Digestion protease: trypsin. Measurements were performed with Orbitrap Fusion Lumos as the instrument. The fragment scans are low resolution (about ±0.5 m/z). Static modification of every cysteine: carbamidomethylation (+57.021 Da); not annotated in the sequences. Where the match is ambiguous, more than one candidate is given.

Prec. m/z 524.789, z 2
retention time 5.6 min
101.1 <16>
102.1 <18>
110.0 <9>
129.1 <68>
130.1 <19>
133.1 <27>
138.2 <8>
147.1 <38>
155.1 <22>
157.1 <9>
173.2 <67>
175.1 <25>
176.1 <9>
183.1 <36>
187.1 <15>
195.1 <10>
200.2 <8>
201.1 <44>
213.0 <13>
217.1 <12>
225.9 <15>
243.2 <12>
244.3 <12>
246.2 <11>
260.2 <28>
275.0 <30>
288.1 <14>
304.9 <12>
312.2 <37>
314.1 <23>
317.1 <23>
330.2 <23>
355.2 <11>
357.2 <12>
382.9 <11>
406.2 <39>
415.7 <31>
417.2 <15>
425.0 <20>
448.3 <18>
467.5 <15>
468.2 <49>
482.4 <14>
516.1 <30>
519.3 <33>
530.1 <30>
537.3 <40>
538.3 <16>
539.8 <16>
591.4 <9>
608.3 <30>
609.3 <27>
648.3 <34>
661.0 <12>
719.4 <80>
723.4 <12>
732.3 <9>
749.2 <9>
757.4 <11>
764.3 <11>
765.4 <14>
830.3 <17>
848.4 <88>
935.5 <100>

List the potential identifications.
{"LSEAELMKK": "99%"}

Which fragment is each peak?
y1 = 147.1; y2 = 275.0; y3 = 406.2; y4 = 519.3; y4++ = 260.2; y5 = 648.3; y6 = 719.4; y7 = 848.4; y8 = 935.5; y8++ = 468.2; b2 = 201.1; b3 = 330.2; b5 = 530.1; y1-H2O = 129.1; b2-H2O = 183.1; b3-H2O = 312.2; a2 = 173.2; parent-H2O++ = 516.1

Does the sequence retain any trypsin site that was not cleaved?
The peptide has 1, after K8.

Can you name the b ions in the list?
b2, b3 and b5.

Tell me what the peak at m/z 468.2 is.
What appears at m/z 468.2 is y8++, namely the last 8 residues (SEAELMKK), charge 2+.

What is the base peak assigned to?
The m/z 935.5 peak is y8, meaning the last 8 residues (SEAELMKK), charge 1+.